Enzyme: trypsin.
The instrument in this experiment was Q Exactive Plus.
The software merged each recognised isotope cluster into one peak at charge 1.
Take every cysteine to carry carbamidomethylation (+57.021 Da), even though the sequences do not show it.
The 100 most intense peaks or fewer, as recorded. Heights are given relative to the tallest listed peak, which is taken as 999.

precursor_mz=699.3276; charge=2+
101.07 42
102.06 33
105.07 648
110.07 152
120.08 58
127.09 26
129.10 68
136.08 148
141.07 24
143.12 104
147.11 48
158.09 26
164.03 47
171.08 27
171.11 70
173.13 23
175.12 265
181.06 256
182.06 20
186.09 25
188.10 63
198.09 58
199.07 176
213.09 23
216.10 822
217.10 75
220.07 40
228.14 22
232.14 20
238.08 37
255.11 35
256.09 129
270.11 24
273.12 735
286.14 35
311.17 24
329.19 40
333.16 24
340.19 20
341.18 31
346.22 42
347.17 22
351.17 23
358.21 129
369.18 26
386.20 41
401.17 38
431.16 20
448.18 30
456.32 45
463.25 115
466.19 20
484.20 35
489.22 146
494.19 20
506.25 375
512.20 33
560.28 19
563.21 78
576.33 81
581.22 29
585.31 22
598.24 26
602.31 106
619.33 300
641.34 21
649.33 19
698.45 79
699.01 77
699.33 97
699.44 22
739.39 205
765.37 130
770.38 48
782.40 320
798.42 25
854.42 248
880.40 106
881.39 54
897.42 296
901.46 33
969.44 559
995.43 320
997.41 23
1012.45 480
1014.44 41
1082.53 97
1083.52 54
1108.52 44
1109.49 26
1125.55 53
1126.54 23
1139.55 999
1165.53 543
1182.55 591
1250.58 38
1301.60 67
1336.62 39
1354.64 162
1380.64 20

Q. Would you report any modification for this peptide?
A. Yes, the peptide has carbamylation on K10.

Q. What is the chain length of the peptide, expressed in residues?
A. Number of residues: 11.

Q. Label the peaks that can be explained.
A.
216.10 b2
273.12 b3
1182.55 y9
1165.53 y9-NH3
1012.45 y7
506.25 y3
782.40 y5
995.43 y7-NH3
619.33 y4
897.42 y6
175.12 y1
199.07 b2-NH3
136.08 immonium Y
489.22 y3-NH3
765.37 y5-NH3
256.09 b3-NH3
358.21 a4
602.31 y4-NH3
880.40 y6-NH3
143.12 internal-GL-CO
699.33 p++
217.10 b2 isotope
171.11 internal-GL
188.10 a2
198.09 b2-H2O
1125.55 y8
1108.52 y8-NH3
101.07 immonium Q
346.22 y2
386.20 b4
401.17 internal-GLDD
484.20 b5-NH3
286.14 internal-GLD
255.11 b3-H2O
369.18 b4-NH3
158.09 y1-NH3
598.24 b6-H2O
186.09 internal-QG

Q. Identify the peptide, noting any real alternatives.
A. SQGLDDYICK(carb)R (confidence 0.90)

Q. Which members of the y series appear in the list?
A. y1, y2, y3, y4, y5, y6, y7, y8 and y9.

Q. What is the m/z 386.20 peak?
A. What appears at m/z 386.20 is b4, namely the first 4 residues (SQGL), charge 1+.

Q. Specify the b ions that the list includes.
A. b2, b3 and b4.

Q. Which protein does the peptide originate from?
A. CTP synthase (pyrG, A0A155Z004), residues 253 to 263; the same sequence is also encoded elsewhere (other genes: 1).